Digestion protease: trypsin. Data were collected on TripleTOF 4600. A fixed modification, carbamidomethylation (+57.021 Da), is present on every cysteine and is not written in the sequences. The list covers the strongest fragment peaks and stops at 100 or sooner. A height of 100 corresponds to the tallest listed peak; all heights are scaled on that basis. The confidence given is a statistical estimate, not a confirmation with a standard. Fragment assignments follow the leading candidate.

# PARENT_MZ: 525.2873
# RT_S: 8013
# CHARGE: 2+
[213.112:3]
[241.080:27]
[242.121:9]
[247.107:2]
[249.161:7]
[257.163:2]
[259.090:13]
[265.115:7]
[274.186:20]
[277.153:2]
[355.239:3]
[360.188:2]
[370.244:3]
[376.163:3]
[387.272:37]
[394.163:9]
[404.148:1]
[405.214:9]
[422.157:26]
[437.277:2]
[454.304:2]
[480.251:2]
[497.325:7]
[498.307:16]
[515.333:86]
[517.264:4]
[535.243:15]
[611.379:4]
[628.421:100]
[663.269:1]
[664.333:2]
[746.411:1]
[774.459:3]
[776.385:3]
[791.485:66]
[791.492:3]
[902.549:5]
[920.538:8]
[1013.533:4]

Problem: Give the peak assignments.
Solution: 274.19 -> y2, 387.27 -> y3, 515.33 -> y4, 628.42 -> y5, 791.49 -> y6, 920.54 -> y7, 259.09 -> b2, 422.16 -> b3, 535.24 -> b4, 776.39 -> b6, 257.16 -> y2-17, 370.24 -> y3-17, 497.33 -> y4-18, 498.31 -> y4-17, 611.38 -> y5-17, 774.46 -> y6-17, 241.08 -> b2-18, 404.15 -> b3-18, 394.16 -> a3, 405.21 -> internal-YLQ, 454.30 -> internal-LQLV

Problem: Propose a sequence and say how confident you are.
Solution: [Acetyl]-SEYLQLVR (99%)

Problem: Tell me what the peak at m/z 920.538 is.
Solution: Identity of m/z 920.538: y7 - the last 7 residues (EYLQLVR), charge 1+.